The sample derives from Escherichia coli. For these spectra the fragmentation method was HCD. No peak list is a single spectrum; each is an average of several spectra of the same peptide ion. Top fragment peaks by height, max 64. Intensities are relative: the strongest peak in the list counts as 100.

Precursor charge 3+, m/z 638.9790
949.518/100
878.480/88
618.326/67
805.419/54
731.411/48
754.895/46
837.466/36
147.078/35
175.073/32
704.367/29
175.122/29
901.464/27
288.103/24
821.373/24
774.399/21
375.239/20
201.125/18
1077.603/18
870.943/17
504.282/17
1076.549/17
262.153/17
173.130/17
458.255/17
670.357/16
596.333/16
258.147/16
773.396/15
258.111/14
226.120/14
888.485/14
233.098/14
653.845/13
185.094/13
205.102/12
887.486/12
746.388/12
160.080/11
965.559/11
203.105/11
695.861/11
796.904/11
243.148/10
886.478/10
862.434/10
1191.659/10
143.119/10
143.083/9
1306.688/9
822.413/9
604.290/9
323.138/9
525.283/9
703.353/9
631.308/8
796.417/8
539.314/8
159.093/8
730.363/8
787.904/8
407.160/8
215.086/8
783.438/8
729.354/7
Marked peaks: 262.153 = y2 +AR[Oxidation], 375.239 = y3 +L, 504.282 = y4 +E, 618.326 = y5 +N, 731.411 = y6 +L, 878.480 = y7 +F, 949.518 = y8 +A, 539.314 = y9^2+ +K, 1191.659 = y10 +N, 596.333 = y10^2+, 1306.688 = y11 +D, 653.845 = y11^2+, 704.367 = y12^2+ +T, 754.895 = y13^2+ +T, 805.419 = y14^2+ +T, 870.943 = y15^2+ +M, 175.073 = b2 +SS, 407.160 = b4 +MT, 695.861 = y12-NH3^2+, 746.388 = y13-NH3^2+, 796.417 = y14-H2O^2+, 796.904 = y14-NH3^2+, 862.434 = y15-NH3^2+, 288.103 = b3-H2O, 147.078 = a2, 185.094 = TT-H2O internal, 203.105 = TT internal, 205.102 = MT-CO internal, 215.086 = MT-H2O internal, 233.098 = MT internal, 243.148 = NK internal
ID: SSMTTTDNKAFLNELAR[Oxidation] - 99%
Calculated mass: 1913.9153 Da
Matched intensity: 63%
Cleavages seen: 14 of 16
Residues the ladder does not order: A16-R17